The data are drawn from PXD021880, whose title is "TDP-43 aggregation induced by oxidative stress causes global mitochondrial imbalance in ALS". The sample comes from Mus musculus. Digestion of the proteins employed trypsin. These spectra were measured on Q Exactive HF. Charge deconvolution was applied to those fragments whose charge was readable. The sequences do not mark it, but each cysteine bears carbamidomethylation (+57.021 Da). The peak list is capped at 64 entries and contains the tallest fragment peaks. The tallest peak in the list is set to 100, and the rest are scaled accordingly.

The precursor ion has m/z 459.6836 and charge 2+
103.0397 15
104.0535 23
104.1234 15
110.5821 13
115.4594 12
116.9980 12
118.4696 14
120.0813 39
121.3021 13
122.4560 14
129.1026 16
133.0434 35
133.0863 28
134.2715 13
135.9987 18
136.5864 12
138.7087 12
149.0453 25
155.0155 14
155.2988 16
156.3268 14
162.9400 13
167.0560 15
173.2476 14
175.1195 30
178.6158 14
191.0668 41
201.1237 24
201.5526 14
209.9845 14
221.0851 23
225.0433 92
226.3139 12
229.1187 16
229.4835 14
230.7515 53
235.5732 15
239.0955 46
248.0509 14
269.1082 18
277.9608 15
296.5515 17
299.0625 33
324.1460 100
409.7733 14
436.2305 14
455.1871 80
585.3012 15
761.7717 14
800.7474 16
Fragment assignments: 324.15 b2, 455.19 b3, 191.07 y2, 133.04 imm C(cam), 104.05 imm M
ID: WHMLCDG (tentative, 55%)
Observed mass: 917.353 Da